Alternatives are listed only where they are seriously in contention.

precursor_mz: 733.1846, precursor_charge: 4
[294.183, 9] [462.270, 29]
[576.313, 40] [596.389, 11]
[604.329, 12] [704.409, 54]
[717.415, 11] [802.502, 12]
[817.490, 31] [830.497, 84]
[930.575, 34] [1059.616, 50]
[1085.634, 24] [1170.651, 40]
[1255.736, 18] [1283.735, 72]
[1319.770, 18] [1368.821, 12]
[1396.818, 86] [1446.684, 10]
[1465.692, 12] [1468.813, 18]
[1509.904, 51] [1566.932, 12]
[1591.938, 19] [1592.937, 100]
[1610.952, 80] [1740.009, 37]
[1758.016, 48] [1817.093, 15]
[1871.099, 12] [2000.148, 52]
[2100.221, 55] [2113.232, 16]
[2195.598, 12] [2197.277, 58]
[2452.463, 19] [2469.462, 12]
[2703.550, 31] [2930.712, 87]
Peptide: LIVNRPHPWGLLITFIELIKNPAFK
Certainty: confident, 99%
Theoretical neutral mass: 2928.7106 Da; Share of listed intensity explained: 78%; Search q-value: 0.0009; Neutral mass: 2928.709 Da
What each peak is: 1592.937 [b14-H2O], 1396.818 [b12], 830.497 [b7], 1610.952 [b14], 1283.735 [b11], 2100.221 [y18], 704.409 [y6], 2000.148 [b17], 1509.904 [b13], 1059.616 [y9], 1758.016 [b15], 576.313 [y5], 1170.651 [b10], 1740.009 [b15-H2O], 930.575 [y8], 817.490 [y7], 2703.550 [y23], 462.270 [y4], 1319.770 [y11], 1255.736 [a11], 2113.232 [b18], 1817.093 [y16], 802.502 [a7], 1368.821 [a12], 1871.099 [b16], 596.389 [b5], 294.183 [y2]

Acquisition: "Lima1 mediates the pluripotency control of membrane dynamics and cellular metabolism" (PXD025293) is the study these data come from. Source species: Mus musculus. Experimental condition: treatment: proximity-dependent biotinylation of Lima1 interactors; extract: anti-biotin antibody enrichment of biotinylated peptides. enzyme=trypsin. The instrument was timsTOF Pro. Multiply charged fragments may be listed at their singly charged m/z, since the data were charge-deconvoluted.